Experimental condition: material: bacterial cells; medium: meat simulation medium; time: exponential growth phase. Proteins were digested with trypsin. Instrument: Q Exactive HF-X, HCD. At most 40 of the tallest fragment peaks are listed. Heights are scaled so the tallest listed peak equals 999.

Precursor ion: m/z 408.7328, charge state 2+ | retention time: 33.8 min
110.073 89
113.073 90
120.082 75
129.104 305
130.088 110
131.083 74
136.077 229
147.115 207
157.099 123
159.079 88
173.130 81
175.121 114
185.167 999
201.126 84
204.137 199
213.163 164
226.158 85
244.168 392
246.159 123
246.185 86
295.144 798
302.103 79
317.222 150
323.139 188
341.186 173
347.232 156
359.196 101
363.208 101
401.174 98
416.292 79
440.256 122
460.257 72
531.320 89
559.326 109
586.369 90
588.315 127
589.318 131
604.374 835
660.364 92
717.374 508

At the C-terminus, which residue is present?
Lysine, written K.

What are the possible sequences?
1. VGEDVLGK [99%]

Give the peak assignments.
y1 at 147.115, y2 at 204.137, y3 at 317.222, y4 at 416.292, y5 at 531.320, y6 at 660.364, y7++ at 359.196, b2 at 157.099, b4 at 401.174, y1-NH3 at 130.088, a2 at 129.104, GED internal at 302.103

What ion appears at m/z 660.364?
Peak m/z 660.364 -> y6: the last 6 residues (EDVLGK), charge 1+.